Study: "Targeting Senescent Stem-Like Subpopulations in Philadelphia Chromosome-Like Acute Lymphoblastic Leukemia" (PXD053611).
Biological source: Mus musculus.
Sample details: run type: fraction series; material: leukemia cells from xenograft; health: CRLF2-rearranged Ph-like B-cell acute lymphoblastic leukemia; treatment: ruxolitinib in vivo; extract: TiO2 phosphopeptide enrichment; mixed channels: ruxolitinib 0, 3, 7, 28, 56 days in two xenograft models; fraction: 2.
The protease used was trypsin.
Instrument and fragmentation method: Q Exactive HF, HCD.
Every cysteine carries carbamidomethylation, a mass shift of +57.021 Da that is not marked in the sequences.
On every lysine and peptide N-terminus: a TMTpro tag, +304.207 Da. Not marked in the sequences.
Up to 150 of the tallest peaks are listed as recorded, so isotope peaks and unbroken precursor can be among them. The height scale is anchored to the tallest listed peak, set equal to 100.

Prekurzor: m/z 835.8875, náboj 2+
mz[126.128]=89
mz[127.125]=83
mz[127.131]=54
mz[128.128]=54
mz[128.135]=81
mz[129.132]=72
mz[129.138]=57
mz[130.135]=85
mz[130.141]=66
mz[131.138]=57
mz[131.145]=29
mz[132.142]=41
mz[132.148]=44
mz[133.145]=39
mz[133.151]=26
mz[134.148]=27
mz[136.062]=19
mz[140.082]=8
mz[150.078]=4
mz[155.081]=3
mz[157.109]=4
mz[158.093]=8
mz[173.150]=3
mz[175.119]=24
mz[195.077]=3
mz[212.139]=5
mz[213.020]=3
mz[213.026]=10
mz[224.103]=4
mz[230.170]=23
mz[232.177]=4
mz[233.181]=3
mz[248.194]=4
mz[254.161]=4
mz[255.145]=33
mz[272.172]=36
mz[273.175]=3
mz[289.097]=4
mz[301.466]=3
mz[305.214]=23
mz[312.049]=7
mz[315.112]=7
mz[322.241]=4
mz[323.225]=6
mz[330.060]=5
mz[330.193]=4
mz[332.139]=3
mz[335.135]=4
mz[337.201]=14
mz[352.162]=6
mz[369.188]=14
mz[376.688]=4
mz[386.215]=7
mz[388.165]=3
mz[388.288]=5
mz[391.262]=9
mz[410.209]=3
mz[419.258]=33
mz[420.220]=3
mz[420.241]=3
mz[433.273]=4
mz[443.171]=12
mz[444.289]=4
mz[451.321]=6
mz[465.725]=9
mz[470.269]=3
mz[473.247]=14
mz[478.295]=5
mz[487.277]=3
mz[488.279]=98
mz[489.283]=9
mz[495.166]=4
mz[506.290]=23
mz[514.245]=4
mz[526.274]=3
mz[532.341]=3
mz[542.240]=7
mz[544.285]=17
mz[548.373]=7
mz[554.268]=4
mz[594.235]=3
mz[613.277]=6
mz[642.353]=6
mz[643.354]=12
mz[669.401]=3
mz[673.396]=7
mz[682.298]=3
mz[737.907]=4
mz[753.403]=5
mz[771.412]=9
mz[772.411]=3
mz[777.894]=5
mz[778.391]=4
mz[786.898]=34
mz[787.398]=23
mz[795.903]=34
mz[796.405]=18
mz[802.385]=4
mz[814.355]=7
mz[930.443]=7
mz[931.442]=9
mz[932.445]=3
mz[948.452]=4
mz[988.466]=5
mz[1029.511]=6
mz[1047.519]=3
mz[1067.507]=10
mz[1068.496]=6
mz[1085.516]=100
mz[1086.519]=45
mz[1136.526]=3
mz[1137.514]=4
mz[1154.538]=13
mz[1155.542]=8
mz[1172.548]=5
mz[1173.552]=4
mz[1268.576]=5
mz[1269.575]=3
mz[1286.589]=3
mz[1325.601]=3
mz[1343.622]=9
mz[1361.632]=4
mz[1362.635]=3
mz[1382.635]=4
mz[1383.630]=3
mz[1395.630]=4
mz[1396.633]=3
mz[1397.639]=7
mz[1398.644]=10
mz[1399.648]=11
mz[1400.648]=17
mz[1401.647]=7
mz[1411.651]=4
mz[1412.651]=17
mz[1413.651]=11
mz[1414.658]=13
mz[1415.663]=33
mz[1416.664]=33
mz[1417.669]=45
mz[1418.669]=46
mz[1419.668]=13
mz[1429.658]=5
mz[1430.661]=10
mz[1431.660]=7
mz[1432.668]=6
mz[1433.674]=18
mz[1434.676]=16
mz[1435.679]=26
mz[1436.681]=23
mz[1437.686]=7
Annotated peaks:
- 175.12: y1
- 272.17: y2
- 386.22: y3
- 473.25: y4
- 544.29: y5
- 643.35: y6
- 771.41: y7
- 931.44: y8
- 988.47: y9
- 1085.52: y10
- 419.26: b1
- 157.11: y1-H2O
- 158.09: y1-NH3
- 254.16: y2-H2O
- 255.15: y2-NH3
- 369.19: y3-NH3
- 526.27: y5-H2O
- 753.40: y7-H2O
- 1067.51: y10-H2O
- 1068.50: y10-NH3
- 1154.54: y11-H3PO4
- 488.28: b2-H3PO4
- 642.35: b4-H3PO4
- 802.39: b5-H3PO4
- 930.44: b6-H3PO4
- 1029.51: b7-H3PO4
- 391.26: a1
- 786.90: precursor-H3PO4 2+
- 155.08: internal PG
- 289.10: internal CQ
- 315.11: internal PGC
- 388.17: internal CQV
- 443.17: internal PGCQ
- 542.24: internal PGCQV
- 613.28: internal PGCQVA
- 305.21: cleaved tag
- 126.13: reporter ion
- 127.13: reporter ion
- 127.13: reporter ion
- 128.13: reporter ion
- 128.14: reporter ion
- 129.13: reporter ion
- 129.14: reporter ion
- 130.14: reporter ion
- 130.14: reporter ion
- 131.14: reporter ion
- 131.15: reporter ion
- 132.14: reporter ion
- 132.15: reporter ion
- 133.15: reporter ion
- 133.15: reporter ion
- 134.15: reporter ion
- 273.18: y2 M+1
- 489.28: b2-H3PO4 M+1
- 772.41: y7 M+1
- 787.40: precursor-H3PO4 2+ M+1
- 932.45: y8 M+1
- 1086.52: y10 M+1
- 1155.54: y11-H3PO4 M+1
Best match: NS(+79.97)PGCQVASNPR
Match probability: 0.99
Molecular formula: C58[13C]7H109N20[15N]2O25PS
Backbone bonds with an ion: 11 of 11
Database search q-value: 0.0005
Protein: 5'-3' exoribonuclease 2 (Xrn2, Q9DBR1)
Location: 447-458
Organism: Mus musculus
Residues the ladder does not order: none